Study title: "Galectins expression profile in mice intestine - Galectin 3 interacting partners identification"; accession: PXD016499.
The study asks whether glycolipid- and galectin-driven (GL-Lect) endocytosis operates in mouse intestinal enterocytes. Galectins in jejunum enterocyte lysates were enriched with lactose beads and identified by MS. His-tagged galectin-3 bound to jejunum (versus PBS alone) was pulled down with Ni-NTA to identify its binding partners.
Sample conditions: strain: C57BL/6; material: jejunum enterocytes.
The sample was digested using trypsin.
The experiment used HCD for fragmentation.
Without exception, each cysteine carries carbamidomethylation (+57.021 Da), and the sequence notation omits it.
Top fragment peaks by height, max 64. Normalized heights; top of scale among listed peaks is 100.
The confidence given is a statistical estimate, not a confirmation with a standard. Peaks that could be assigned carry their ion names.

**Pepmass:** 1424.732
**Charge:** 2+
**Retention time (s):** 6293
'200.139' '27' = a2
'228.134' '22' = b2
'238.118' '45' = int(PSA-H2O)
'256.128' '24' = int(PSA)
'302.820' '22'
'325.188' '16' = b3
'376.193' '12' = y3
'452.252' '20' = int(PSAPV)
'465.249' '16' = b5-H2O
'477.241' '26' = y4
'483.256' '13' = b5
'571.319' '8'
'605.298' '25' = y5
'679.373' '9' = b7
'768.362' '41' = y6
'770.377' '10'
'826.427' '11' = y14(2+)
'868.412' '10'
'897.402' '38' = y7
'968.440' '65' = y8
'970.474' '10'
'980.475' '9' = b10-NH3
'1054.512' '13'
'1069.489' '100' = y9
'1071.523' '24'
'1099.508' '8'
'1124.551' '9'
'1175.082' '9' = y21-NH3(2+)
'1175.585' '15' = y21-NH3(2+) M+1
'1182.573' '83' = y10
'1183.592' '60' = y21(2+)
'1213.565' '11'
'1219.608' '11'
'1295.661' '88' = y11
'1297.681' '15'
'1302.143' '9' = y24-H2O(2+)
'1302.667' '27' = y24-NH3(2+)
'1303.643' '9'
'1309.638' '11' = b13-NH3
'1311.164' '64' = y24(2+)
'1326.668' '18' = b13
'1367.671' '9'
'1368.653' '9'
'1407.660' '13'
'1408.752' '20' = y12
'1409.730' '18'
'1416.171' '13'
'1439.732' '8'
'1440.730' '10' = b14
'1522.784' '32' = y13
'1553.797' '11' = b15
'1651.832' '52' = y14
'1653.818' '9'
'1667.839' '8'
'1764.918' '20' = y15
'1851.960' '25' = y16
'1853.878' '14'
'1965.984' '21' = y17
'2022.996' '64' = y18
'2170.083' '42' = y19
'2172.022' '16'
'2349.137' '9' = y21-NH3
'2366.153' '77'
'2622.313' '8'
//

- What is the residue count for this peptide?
  26 residues in total.

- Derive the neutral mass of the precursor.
  Subtract 1.00728 from the m/z and multiply the result by 2: 2847.449 Da.

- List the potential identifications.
  1) NLPSAPVFGNSIENILLTAEYQTSNR (confident, 99%)

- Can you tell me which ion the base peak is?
  You are looking at y9 at m/z 1069.489, which corresponds to the last 9 residues (TAEYQTSNR), charge 1+.